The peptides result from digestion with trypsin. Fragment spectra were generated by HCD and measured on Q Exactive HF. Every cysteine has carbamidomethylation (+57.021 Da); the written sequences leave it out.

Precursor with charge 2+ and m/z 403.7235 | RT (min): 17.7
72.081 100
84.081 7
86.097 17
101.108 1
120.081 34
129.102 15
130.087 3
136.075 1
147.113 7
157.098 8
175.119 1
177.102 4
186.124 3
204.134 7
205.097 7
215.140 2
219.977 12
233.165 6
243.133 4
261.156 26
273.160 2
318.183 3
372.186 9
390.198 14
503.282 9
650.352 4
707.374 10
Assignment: VGFLEGGK (near certain, 99%)
Error: -1.2 ppm; Intensity explained: 93%; Cleavages seen: 7 of 7; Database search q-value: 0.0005; Source protein: Trypsin (P00761); Residues: 171-178; Termini: one end was not made by the enzyme; Order taken from the database: none
Annotation: immonium V (72.081), immonium K-NH3 (84.081), immonium L/I (86.097), immonium K (101.108), immonium F (120.081), a2+ (129.102), y1-NH3+ (130.087), y1+ (147.113), b2+ (157.098), GF-CO internal (177.102), y2-H2O+ (186.124), y2+ (204.134), GF internal (205.097), LE-CO internal (215.140), LE internal (243.133), y3+ (261.156), GFL internal (318.183), y4-H2O+ (372.186), y4+ (390.198), y5+ (503.282), y6+ (650.352), y7+ (707.374)